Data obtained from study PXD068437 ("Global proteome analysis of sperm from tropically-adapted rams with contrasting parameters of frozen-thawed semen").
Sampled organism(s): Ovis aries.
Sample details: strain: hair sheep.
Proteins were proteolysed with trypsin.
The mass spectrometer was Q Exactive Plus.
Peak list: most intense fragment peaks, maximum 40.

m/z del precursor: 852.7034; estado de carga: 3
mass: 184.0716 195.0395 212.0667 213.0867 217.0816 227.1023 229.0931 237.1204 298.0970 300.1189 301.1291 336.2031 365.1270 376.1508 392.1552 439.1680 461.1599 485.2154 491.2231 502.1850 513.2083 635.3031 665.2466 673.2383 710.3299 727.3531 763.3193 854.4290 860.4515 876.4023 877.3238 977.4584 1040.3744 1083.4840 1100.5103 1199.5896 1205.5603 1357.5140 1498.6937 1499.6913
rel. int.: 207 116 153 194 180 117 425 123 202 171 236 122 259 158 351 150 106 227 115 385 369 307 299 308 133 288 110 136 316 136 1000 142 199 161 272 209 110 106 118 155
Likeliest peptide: NNYVVHPEFVSETYPDYHC(cam)W, firm
Modifications: carbamidomethylation on C19; Bonds covered: 10 of 19; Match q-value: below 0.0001; Precursor neutral mass: 2555.088 Da; Residues the ladder does not order: V5-H6, P7-F9, S11-Y14, P15-D16, C19-W20
What each peak is: 212.0667 -> b2-NH3+ | 213.0867 -> internal PD | 217.0816 -> internal SE | 227.1023 -> internal PE | 229.0931 -> b2+ | 298.0970 -> internal HC(cam) | 301.1291 -> internal YH | 336.2031 -> internal VVH | 365.1270 -> y2+ | 376.1508 -> internal YPD | 392.1552 -> b3+ | 439.1680 -> y6++ | 461.1599 -> internal YHC(cam) | 491.2231 -> b4+ | 502.1850 -> y3+ | 513.2083 -> internal PDYH | 635.3031 -> b11-NH3++ | 665.2466 -> y4+ | 673.2383 -> internal PDYHC(cam) | 710.3299 -> b6-NH3+ | 727.3531 -> b6+ | 877.3238 -> y6+ | 1083.4840 -> b9-NH3+ | 1100.5103 -> b9+ | 1199.5896 -> b10+ | 1357.5140 -> y10+ | 1498.6937 -> b13-H2O+ | 1499.6913 -> b13-NH3+
Likely interfering peptide: RPC(cam)FSDLTLDETYVPKPFDEK (3+), giving 763.3193 -> b6+ | 860.4515 -> y7+ | 876.4023 -> b7+ | 1205.5603 -> b10+